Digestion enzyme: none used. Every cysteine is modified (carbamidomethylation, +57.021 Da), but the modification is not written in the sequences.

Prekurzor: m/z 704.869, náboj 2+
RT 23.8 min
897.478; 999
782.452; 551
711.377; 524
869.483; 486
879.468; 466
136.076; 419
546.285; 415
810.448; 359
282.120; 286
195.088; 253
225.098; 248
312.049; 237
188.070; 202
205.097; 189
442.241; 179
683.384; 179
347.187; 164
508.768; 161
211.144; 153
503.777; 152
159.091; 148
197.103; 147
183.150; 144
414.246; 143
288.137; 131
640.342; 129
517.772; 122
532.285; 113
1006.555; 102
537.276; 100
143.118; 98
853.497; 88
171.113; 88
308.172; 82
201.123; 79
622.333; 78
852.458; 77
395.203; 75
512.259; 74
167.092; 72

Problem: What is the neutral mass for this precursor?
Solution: The m/z less the proton mass (1.00728), all multiplied by 2, is 1407.723 Da.

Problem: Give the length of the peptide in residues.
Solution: Residue count: 13.

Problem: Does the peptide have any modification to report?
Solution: No.

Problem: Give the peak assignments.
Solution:
205.097 → y1
512.259 → y4
442.241 → b4
640.342 → b6
711.377 → b7
810.448 → b8
897.478 → b9
517.772 → b10 2+
546.285 → b11 2+
622.333 → b6-H2O
347.187 → b7-H2O 2+
879.468 → b9-H2O
508.768 → b10-H2O 2+
537.276 → b11-H2O 2+
414.246 → a4
683.384 → a7
782.452 → a8
869.483 → a9
143.118 → int AV-CO
167.092 → int HG-CO
171.113 → int AV
195.088 → int HG
197.103 → int SH-CO
225.098 → int SH
282.120 → int SHG
308.172 → int HGL
395.203 → int AVSH
159.091 → imm W

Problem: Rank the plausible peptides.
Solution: REGVPTAVSHGLW
Conf.: 0.99

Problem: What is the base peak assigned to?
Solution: The ion b9 gives the peak at m/z 897.478; it corresponds to the first 9 residues (REGVPTAVS), charge 1+.

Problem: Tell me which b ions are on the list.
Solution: b4, b6, b7, b8, b9, b10 and b11.

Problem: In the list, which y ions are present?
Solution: y1 and y4.

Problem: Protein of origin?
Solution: UDP-arabinopyranose mutase (11433134, G7JWW6, Medicago truncatula), residues 158 to 170 (not unique: other genes encoding it, 1).